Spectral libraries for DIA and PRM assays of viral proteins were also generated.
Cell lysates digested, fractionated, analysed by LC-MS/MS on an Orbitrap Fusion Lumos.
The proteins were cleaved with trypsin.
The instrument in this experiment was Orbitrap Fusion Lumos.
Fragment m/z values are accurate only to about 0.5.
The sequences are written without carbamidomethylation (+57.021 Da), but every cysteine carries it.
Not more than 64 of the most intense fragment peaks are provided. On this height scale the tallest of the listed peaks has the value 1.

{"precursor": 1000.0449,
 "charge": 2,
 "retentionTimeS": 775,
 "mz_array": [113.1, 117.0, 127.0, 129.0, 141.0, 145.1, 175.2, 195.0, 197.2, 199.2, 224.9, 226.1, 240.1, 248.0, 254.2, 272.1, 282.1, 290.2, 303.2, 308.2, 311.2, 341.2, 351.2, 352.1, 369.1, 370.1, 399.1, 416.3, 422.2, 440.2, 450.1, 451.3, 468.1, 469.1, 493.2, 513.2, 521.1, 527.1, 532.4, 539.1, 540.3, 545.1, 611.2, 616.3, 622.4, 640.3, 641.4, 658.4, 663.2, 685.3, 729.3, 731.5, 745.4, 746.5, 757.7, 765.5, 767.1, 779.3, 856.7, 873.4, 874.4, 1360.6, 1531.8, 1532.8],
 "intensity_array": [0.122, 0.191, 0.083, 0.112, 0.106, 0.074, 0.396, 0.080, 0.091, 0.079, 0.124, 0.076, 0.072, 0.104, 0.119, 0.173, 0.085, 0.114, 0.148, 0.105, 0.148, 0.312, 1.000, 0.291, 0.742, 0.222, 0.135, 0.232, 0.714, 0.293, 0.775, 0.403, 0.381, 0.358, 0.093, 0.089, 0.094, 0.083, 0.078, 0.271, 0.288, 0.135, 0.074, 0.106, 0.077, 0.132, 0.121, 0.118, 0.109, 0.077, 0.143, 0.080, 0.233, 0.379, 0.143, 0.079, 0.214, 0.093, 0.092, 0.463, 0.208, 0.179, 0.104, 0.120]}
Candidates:
1. [Gln->pyro-Glu]-QLGSVATGSTLQQSLELKR: confident
PTMs: cyclisation to pyroglutamate on the N-terminus | Molecular formula: C85H147N25O30 | Calculated monoisotopic mass: 1998.0746 Da | Precursor mass error: +0.3 ppm | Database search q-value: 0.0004 | Neutral mass: 1998.075 Da
Matched peaks:
175.2 y1
303.2 y2
416.3 y3
658.4 y5
745.4 y6
873.4 y7
1531.8 y14
224.9 b2
282.1 b3
369.1 b4
468.1 b5
539.1 b6
351.2 b4-18
450.1 b5-18
622.4 b7-18
254.2 a3
341.2 a4
440.2 a5
640.3 b7 or y5-18
370.1 b4 M+1
874.4 y7 M+1
1532.8 y14 M+1